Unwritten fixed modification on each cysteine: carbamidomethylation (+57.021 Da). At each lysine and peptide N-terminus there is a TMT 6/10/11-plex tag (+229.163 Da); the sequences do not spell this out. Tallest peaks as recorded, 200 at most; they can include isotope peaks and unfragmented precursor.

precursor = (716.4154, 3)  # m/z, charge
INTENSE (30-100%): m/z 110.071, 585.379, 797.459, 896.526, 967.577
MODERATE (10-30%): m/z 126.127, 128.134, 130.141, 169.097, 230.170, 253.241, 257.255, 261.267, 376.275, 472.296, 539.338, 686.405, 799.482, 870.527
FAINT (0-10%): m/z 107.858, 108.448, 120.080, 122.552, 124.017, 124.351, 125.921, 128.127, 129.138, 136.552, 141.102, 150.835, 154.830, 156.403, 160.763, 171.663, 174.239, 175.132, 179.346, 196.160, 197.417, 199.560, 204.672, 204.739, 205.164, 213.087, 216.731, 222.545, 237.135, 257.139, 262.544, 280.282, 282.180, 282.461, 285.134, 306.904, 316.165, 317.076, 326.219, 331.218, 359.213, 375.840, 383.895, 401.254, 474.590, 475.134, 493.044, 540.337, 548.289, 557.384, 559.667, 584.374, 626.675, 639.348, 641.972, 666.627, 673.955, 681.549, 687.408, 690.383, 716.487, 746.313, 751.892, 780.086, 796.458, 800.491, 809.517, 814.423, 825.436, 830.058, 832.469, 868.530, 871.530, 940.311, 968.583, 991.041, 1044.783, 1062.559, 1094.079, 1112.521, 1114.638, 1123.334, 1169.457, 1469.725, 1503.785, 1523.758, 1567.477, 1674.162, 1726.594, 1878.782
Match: ELLPDVHFPAIFYK
Match confidence: firm
Other possibilities: n/a
Mods: only the fixed ones | Precursor error: +0.5 ppm | Explained intensity: 72% | Bonds covered: 12 of 13 | Organism: Mytilus galloprovincialis | Measured neutral mass: 2146.224 Da | Order not shown by the fragments: P4-D5
Peak identities: 110.071 -> Imm-H | 120.080 -> Imm-F | 126.127 -> reporter | 128.127 -> reporter | 128.134 -> reporter | 129.138 -> reporter | 130.141 -> reporter | 141.102 -> int PA-CO | 169.097 -> int PA | 213.087 -> int PD | 230.170 -> whole tag | 237.135 -> int VH | 257.139 -> int HF-CO | 282.180 -> int PAI | 285.134 -> int HF | 316.165 -> int FPA | 331.218 -> a1+ | 359.213 -> b1+ | 376.275 -> y1+ | 472.296 -> b2+ | 539.338 -> y2+ | 540.337 -> y2+ M+1 | 557.384 -> a3+ | 585.379 -> b3+ | 686.405 -> y3+ | 687.408 -> y3+ M+1 | 797.459 -> b5+ | 799.482 -> y4+ | 800.491 -> y4+ M+1 | 868.530 -> a6+ | 870.527 -> y5+ | 871.530 -> y5+ M+1 | 896.526 -> b6+ | 967.577 -> y6+ | 968.583 -> y6+ M+1 | 1114.638 -> y7+

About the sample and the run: Organism: Mytilus galloprovincialis. Mediterranean mussels were exposed for 7 and 28 days to seawater (control), an acetone solvent control, or 10 µg/L of the flame retardant TDCPP, and their gill proteomes were compared. Gill protein pools from the six treatments were labelled with TMT 6-plex, with one pool per treatment in each of three multiplexed experiments. Each experiment was split into eight high-pH reversed-phase fractions. The sample: run type: fraction series; material: gills; mixed conditions: control, solvent control (acetone) and TDCPP 10 µg/L at 7 and 28 days; extract: high pH reversed-phase peptide fraction; fraction: fraction 7. Digestion protease: trypsin. Analysis was carried out on LTQ Orbitrap Elite.